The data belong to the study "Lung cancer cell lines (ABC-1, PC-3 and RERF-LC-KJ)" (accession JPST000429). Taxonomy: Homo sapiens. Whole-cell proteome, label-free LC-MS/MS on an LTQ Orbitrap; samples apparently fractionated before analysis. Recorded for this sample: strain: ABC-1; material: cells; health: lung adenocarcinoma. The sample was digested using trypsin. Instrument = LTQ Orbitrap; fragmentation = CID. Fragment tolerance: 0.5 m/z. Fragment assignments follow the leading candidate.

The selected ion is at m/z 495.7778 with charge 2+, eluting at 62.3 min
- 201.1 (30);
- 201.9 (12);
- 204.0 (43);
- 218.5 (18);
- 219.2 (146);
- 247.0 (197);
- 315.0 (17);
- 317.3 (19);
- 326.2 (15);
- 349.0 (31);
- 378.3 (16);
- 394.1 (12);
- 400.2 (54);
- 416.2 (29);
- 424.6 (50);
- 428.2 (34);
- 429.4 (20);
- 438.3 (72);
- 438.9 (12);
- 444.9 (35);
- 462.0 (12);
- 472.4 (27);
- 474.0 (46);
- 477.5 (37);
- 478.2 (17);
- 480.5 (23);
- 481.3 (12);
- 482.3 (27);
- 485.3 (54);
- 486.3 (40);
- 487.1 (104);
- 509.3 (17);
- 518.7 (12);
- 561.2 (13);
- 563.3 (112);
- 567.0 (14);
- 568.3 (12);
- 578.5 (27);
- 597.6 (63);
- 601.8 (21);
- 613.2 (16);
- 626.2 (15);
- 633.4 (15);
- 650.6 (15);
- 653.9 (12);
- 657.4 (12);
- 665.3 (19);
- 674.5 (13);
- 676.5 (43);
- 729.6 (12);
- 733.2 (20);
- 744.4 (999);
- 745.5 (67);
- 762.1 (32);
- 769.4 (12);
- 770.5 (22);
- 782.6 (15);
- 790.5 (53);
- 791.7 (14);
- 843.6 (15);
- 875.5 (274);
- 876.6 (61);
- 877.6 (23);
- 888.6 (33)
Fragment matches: 744.4 -> y6; 875.5 -> b7; 247.0 -> b2; 219.2 -> a2; 487.1 -> precursor-H2O++; 876.6 -> b7 isotope; 482.3 -> y4
Interpretation: FVFDRPLP (prob. 99%)
Elemental formula: C49H71N11O11
Protein match: Proteasome subunit alpha type-1 (PSMA1, P25786)
Location: 97-104